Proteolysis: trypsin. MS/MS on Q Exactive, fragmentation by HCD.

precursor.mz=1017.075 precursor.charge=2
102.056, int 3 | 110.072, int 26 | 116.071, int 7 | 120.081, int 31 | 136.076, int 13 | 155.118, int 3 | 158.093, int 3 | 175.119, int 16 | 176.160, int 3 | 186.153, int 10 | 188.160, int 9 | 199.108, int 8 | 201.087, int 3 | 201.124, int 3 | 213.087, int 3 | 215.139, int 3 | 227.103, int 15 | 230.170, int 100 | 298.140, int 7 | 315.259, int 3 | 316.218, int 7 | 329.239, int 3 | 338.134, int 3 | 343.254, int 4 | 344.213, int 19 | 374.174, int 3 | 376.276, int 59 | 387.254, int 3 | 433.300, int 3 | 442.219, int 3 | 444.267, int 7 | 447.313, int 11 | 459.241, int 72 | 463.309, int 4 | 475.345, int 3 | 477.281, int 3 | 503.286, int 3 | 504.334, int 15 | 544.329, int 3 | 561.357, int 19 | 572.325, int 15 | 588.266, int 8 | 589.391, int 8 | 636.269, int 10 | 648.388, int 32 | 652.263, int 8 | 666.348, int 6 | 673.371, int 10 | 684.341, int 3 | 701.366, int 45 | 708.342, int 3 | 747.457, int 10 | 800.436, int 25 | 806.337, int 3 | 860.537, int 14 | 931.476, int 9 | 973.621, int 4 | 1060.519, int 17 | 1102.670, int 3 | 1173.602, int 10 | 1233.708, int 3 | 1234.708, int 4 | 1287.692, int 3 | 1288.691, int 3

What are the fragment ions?
376.276	y1
447.313	y2
504.334	y3
561.357	y4
648.388	y5
747.457	y6
860.537	y7
973.621	y8
1102.670	y9
1233.708	y10
344.213	b1
459.241	b2
572.325	b3
701.366	b4
800.436	b5
931.476	b6
1060.519	b7
1173.602	b8
442.219	b2-NH3
684.341	b4-NH3
316.218	a1
544.329	a3
673.371	a4
374.174	internal MEI
102.056	imm E
230.170	tag ion
1234.708	y10 13C

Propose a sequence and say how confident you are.
#1 (+229.16)-NDLEVMEILVSGGAK(+229.16) (confident, 99%)

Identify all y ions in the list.
y1, y2, y3, y4, y5, y6, y7, y8, y9 and y10.

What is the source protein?
Ankyrin repeat and SOCS box protein 2 (Asb2, Q8K0L0), residues 249 to 263.